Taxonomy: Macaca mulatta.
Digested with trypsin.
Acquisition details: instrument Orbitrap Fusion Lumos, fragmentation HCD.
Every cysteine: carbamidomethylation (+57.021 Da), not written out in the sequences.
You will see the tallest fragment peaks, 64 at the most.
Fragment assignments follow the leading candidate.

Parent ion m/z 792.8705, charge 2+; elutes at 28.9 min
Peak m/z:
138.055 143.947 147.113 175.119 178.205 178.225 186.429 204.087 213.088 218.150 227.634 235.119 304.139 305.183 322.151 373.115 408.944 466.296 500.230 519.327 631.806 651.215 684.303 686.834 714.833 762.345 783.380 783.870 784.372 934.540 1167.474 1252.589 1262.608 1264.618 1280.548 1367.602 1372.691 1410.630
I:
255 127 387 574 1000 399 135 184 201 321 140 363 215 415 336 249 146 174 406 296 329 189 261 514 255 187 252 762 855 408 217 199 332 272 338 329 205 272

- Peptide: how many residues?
  The peptide is 14 residues long.

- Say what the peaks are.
  147.113: y1
218.150: y2
305.183: y3
934.540: y9
686.834: y12²⁺
213.088: b2
373.115: b3
651.215: b5
1167.474: b10
1280.548: b11
1367.602: b12
684.303: b12²⁺
783.870: precursor-H2O²⁺
784.372: precursor-H2O²⁺ 13C

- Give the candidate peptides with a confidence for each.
  PDCYDTRTSALSAK [very high, 99%]

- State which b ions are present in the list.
  b2, b3, b5, b10, b11 and b12.

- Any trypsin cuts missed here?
  The missed-cleavage count is 1, with no cut after R7.